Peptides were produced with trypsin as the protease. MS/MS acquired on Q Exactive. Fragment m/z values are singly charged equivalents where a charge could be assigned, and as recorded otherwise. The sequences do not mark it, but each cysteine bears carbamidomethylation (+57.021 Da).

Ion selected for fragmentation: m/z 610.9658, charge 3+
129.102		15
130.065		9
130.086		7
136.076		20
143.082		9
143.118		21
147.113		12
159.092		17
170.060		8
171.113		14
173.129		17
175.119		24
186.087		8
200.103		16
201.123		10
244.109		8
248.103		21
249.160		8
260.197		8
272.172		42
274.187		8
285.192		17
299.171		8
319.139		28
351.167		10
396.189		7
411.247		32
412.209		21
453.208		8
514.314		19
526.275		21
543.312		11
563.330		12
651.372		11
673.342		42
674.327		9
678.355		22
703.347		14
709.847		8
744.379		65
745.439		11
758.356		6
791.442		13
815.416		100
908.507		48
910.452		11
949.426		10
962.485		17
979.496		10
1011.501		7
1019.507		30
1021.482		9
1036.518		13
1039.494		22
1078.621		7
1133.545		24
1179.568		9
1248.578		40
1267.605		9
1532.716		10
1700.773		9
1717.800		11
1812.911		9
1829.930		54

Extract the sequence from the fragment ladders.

Precursor m/z 610.9658, charge 3+, neutral mass 1829.876 Da.

y ladder (C-terminus first), start = water + proton (19.018):
y1 175.119: +156.101 = R
y2 274.187: +99.068 = V
y3 411.247: +137.060 = H
y4 526.275: +115.028 = D
y5 673.342: +147.067 = F
y6 744.379: +71.037 = A
y7 815.416: +71.037 = A
y8 962.485: +147.069 = F
y9 1019.507: +57.022 = G
y10 1133.545: +114.038 = N
y11 1248.578: +115.033 = D
y ion 1532.716: +284.138 = a gap, perhaps F + H
y ion 1717.800: +185.084 = a gap, perhaps A + N, or G + Q
Spacing between the final y ion and MH+: 113.08 = L/I

b series, read from the N-terminus, starting from a proton (1.007):
b2 171.113: +170.106 = a gap, perhaps A + V, or G + L/I
b3 299.171: +128.058 = Q

Across the two ladders, b 171.113 to the complement of y 1717.800: 57.02 = G

So far the sequence reads LGQ<gap 284.138>DNGFAAFDHVR, with masses in place of the unread parts. Read L as L or I.

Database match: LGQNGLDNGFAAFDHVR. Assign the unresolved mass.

284.138: NGL, 284.148 by calculation
The peptide's calculated mass is 1829.881 Da.

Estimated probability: 0.99
Assignments: {"815.42": "y7", "744.38": "y6", "673.34": "y5", "1248.58": "y11", "411.25": "y3", "1019.51": "y9", "319.14": "internal-NGF", "175.12": "y1", "1133.55": "y10", "526.28": "y4", "143.12": "a2", "962.49": "y8", "171.11": "b2", "1717.80": "y16", "1532.72": "y14", "143.08": "internal-AA", "1700.77": "y16-NH3", "709.85": "y13++", "186.09": "internal-GQ", "453.21": "b5-NH3", "274.19": "y2", "299.17": "b3", "396.19": "b4-NH3", "758.36": "y14-NH3++"}